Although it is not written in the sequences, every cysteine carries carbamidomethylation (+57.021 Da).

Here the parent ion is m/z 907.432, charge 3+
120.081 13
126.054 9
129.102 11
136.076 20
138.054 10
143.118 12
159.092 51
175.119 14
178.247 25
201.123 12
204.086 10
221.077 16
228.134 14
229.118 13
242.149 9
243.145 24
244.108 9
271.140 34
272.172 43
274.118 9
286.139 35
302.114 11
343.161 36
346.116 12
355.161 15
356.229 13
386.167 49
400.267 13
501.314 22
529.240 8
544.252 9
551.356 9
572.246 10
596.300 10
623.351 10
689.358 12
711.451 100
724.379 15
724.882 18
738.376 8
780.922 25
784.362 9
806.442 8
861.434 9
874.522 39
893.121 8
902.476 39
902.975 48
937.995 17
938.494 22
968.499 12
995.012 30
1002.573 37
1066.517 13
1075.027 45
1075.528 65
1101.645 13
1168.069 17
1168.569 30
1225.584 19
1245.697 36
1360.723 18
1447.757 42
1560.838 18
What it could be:
  [+43.0058]-GGLDWCNAGWLSDGSVQYPITKPR (80%)
Observed mass: 2719.274 Da
Peaks accounted for: 136.076 is immonium Y | 159.092 is immonium W | 175.119 is y1 | 201.123 is internal LS | 228.134 is internal VQ | 229.118 is internal LD | 243.145 is a3 | 244.108 is internal GW | 271.140 is b3 | 272.172 is y2 | 274.118 is internal DW-CO | 286.139 is internal GLD | 302.114 is internal DW | 346.116 is internal CNA | 356.229 is y6++ | 386.167 is b4 | 400.267 is y3 | 501.314 is y4 | 544.252 is a5 | 572.246 is b5 | 623.351 is y11++ | 711.451 is y6 | 724.379 is y13++ | 724.882 is y13++ isotope | 780.922 is y14++ | 874.522 is y7 | 902.476 is y16++ | 902.975 is y16++ isotope | 937.995 is y17++ | 938.494 is y17++ isotope | 995.012 is y18++ | 1002.573 is y8 | 1066.517 is y19-NH3++ | 1075.027 is y19++ | 1075.528 is y19++ isotope | 1101.645 is y9 | 1168.069 is y20++ | 1168.569 is y20++ isotope | 1225.584 is y21++ | 1245.697 is y11 | 1360.723 is y12 | 1447.757 is y13 | 1560.838 is y14

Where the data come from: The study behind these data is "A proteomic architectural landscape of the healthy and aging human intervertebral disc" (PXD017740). The sample derives from Homo sapiens. Digestion of the proteins employed trypsin. Recorded with HCD fragmentation (instrument: Orbitrap Fusion Lumos).